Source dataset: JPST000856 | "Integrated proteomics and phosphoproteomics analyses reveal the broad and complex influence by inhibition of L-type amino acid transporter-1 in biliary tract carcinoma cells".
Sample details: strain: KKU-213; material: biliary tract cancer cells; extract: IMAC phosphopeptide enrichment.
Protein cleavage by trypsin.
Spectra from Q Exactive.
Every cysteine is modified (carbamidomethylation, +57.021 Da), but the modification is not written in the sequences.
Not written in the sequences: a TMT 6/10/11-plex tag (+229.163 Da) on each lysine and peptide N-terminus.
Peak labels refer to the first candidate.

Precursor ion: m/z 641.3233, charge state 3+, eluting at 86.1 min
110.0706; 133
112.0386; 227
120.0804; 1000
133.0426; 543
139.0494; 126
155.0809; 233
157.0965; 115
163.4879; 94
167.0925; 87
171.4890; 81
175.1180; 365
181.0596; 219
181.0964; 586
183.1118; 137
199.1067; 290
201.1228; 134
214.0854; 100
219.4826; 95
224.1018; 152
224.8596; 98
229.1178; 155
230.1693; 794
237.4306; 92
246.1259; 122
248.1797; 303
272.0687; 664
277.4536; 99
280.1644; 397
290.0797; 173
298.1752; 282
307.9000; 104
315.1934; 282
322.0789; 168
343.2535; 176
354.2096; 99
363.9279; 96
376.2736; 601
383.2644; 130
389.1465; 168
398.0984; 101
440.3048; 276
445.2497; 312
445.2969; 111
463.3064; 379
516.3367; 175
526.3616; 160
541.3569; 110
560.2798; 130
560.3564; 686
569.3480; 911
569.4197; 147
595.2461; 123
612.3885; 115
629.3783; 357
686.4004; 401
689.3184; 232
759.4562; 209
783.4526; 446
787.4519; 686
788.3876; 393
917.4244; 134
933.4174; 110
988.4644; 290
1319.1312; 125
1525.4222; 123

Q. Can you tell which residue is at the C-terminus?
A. Arginine, i.e. R.

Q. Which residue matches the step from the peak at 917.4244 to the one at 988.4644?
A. It works out to 71.0400, which fits alanine (A) (residue mass 71.0371).

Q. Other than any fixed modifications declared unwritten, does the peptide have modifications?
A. Reportable modification: yes; oxidation on M6.

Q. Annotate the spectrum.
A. 175.1180: y1+ +R, 445.2497: y4+ +QAA, 560.2798: y5+ +D, 689.3184: y6+ +E, 788.3876: y7+ +V, 917.4244: y8+ +E, 988.4644: y9+ +A, 440.3048: b2+ +PL, 569.3480: b3+ +E, 787.4519: b5+ +AF, 541.3569: a3+, 759.4562: a5+, 120.0804: imm(F), 230.1693: tag ion

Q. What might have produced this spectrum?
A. PLEAFM[Oxidation]AEVEDQAAR
Estimated probability: 99%
Also possible: n/a

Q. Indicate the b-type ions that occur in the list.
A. b2, b3 and b5.